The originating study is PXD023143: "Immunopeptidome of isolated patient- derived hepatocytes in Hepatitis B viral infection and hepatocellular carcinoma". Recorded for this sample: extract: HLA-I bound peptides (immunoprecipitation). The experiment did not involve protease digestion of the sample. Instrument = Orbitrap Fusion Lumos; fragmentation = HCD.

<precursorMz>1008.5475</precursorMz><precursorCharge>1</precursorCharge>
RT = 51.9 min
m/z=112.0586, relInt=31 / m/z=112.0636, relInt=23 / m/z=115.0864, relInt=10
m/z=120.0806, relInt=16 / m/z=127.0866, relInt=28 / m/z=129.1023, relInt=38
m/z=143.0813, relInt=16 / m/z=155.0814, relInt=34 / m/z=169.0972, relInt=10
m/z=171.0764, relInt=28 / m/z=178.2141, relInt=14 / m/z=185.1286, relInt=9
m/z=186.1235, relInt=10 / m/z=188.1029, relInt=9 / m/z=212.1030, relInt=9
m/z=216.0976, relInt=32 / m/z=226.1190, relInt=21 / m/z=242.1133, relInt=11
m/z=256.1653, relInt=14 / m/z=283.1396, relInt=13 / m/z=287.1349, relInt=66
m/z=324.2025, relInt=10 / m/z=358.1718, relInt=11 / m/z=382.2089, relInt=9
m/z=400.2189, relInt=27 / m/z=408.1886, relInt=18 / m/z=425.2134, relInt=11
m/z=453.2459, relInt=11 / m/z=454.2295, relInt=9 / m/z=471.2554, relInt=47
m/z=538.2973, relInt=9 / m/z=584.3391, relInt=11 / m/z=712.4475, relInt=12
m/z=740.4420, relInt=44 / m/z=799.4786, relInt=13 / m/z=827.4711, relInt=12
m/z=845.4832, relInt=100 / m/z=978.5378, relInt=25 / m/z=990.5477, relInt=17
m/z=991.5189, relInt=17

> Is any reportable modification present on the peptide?
No, none to report.

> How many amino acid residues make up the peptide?
9 residues long.

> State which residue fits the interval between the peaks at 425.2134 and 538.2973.
Spacing 113.0839 -> leucine or isoleucine (L/I), residue mass 113.0841.

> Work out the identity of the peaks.
y3 425.2134 | y4 538.2973 | b2 216.0976 | b3 287.1349 | b4 400.2189 | b5 471.2554 | b6 584.3391 | b7 740.4420 | b8 827.4711 | b4-H2O 382.2089 | b5-H2O 453.2459 | b5-NH3 454.2295 | a2 188.1029 | a7 712.4475 | a8 799.4786 | p-NH3 991.5189 | internal ALA 256.1653

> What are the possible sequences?
SQALAIRSY
Confidence: 99%

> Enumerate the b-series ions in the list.
b2, b3, b4, b5, b6, b7 and b8.

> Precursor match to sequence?
Compared with the calculated m/z (1008.5473), the error amounts to +0.2 ppm.